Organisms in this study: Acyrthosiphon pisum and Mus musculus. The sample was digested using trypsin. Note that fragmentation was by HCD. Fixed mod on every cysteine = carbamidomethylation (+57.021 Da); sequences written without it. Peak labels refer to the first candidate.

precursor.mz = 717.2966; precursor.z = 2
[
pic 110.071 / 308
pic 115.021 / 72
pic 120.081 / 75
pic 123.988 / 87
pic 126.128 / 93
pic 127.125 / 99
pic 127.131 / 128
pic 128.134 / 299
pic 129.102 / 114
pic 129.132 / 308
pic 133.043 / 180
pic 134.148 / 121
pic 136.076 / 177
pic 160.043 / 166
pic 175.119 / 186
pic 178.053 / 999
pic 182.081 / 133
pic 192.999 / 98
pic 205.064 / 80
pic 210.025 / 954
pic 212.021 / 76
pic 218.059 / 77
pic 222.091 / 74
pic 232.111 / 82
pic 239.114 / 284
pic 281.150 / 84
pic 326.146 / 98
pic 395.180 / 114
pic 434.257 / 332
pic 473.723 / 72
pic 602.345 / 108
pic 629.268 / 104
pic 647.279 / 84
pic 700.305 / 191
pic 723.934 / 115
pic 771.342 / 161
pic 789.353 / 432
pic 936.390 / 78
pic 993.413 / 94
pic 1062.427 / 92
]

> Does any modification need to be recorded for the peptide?
Yes (oxidation on M9).

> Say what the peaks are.
182.08 → y1 +Y
281.15 → y2 +V
239.11 → b2 +TH
326.15 → b3 +S
647.28 → b6 +YGT
789.35 → b8 +AA
395.18 → b8++
936.39 → b9 +M[Oxidation]
993.41 → b10 +G
629.27 → b6-H2O
700.31 → b7-H2O
771.34 → b8-H2O
110.07 → immonium H
133.04 → immonium C(cam)
136.08 → immonium Y

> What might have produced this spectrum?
{"THSYGTAAM[Oxidation]GCVY": 0.99}

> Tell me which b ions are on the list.
b2, b3, b6, b8, b9 and b10.